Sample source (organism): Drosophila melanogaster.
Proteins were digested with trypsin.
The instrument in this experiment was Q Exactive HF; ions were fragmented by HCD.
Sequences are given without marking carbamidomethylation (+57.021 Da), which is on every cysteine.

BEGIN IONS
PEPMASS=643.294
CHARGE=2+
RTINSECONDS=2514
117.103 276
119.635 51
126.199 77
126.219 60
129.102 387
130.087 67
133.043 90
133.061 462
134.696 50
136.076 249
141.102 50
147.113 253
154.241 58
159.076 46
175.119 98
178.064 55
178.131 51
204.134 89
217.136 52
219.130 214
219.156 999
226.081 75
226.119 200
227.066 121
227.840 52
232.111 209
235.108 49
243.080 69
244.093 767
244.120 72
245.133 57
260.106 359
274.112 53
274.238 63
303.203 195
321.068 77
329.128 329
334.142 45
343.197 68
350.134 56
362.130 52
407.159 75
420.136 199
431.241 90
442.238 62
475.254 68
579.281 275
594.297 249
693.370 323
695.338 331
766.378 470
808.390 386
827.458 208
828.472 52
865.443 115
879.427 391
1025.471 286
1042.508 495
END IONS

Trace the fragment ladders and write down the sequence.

Converting the precursor at m/z 643.294 (2+) to neutral mass gives 1284.573 Da.

Stepping through the y ions from the C-terminus, beginning from water plus a proton (19.018):
y1 175.119: +156.101 = R
y3 431.241: +256.122 = possibly Q + Q
y4 594.297: +163.056 = Y
y5 693.370: +99.073 = V
y6 808.390: +115.020 = D
y7 879.427: +71.037 = A
y8 1042.508: +163.081 = Y
Last y -> MH+ (whole peptide): 243.07 = a gap that fits D + Q, or E + N (order open)

b series, N-terminal end first, starting from the mass of a proton (1.007):
b2 244.093: +243.086 = a gap that fits D + Q, or E + N, or G + W (order open)
b3 407.159: +163.066 = Y

Together the steps give <gap 243.086>YADVY<gap 256.122>R, with each open stretch written as its mass.

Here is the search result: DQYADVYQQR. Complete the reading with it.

Gap 243.086 -> DQ (243.086)
Gap 256.122 -> QQ (256.117)
Total: 1284.573 Da calculated, 1284.573 Da from the precursor.

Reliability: 99%
Peaks accounted for: 175.119 (y1 +R), 431.241 (y3 +QQ), 594.297 (y4 +Y), 693.370 (y5 +V), 808.390 (y6 +D), 879.427 (y7 +A), 1042.508 (y8 +Y), 244.093 (b2 +DQ), 407.159 (b3 +Y), 1025.471 (y8-NH3), 226.081 (b2-H2O), 227.066 (b2-NH3), 350.134 (int. YAD), 136.076 (immonium Y)